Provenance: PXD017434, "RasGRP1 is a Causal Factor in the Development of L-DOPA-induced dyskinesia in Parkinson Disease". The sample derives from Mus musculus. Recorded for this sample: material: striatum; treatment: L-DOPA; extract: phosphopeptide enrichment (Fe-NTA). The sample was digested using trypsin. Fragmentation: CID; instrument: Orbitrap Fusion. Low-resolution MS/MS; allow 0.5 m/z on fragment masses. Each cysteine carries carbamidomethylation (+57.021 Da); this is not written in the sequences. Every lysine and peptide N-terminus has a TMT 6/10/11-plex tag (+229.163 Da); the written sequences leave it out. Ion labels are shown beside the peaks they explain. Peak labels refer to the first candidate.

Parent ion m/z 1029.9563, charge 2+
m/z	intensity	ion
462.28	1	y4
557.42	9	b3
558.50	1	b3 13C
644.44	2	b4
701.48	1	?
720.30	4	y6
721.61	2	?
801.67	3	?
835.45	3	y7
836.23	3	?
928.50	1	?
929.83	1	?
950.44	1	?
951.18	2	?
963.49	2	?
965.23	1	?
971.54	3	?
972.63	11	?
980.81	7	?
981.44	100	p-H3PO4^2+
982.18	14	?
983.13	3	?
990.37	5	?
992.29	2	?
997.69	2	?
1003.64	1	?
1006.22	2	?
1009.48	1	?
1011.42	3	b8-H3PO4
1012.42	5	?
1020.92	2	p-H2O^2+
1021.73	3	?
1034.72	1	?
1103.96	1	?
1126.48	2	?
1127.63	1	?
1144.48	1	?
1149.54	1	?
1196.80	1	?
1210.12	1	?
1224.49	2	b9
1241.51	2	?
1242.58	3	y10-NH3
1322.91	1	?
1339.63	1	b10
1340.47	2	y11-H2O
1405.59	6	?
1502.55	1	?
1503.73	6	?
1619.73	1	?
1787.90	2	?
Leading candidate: IVDSGVQT(+79.97)DDEETADR (99%)
Elemental formula: C77[13C]4H133N21[15N]O38P
Theoretical neutral mass: 2057.8993 Da
Precursor error: -0.6 ppm
Share of listed intensity explained: 56%
Backbone bonds with an ion: 5 of 15
Protein's organism: Mus musculus
Neutral mass: 2057.898 Da